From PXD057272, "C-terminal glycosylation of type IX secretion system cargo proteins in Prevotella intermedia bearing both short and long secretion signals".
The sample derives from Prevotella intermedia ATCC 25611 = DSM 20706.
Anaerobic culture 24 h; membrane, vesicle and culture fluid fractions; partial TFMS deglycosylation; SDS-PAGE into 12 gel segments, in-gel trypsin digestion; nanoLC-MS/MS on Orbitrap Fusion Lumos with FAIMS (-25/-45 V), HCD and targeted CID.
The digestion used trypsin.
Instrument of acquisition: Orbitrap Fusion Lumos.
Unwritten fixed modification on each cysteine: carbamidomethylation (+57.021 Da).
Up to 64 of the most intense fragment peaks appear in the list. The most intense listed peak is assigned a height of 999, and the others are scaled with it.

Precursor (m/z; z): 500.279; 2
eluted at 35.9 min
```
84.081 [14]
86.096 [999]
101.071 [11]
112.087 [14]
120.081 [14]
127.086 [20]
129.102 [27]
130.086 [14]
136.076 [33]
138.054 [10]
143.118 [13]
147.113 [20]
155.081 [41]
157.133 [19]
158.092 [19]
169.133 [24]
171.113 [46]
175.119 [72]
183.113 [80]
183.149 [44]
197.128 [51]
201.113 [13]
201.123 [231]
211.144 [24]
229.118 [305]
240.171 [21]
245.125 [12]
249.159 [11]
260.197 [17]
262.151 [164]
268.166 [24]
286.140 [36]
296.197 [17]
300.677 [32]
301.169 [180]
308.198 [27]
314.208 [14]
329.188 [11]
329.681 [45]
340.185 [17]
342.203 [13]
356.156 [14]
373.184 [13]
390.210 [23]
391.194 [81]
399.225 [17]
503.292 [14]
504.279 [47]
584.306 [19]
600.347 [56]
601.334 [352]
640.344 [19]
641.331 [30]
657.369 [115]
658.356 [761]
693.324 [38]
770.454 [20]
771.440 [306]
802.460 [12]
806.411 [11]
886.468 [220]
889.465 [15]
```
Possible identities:
1) LDIGPIQ(deam)SR: 98%
Modified residues: deamidation on Q7
Molecular formula: C43H74N12O15
Monoisotopic mass: 998.5397 Da
Explained intensity: 84%
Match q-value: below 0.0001
Source protein: Uncharacterized protein (CUB97_05670, A0A2M8M971)
Location: 257-265
Species: Prevotella intermedia
Precursor neutral mass: 998.543 Da
Order not fixed by the main ion series: none
Interpreted peaks:
immonium L/I	86.096
immonium R-NH3	112.087
int GP-CO	127.086
int IG-CO	143.118
int GP	155.081
y1-NH3	158.092
int IG	171.113
y1	175.119
int PI-CO	183.149
a2	201.123
int PI	211.144
b2	229.118
y2-NH3	245.125
y2	262.151
int IGP	268.166
int DIG	286.140
y5++	301.169
a3	314.208
y6++	329.681
int PIQ(deam)	340.185
b3	342.203
y3-H2O	373.184
y3	391.194
b4	399.225
y4	504.279
y5-NH3	584.306
y5	601.334
y6-H2O	640.344
y6-NH3	641.331
y6	658.356
y7	771.440
y8	886.468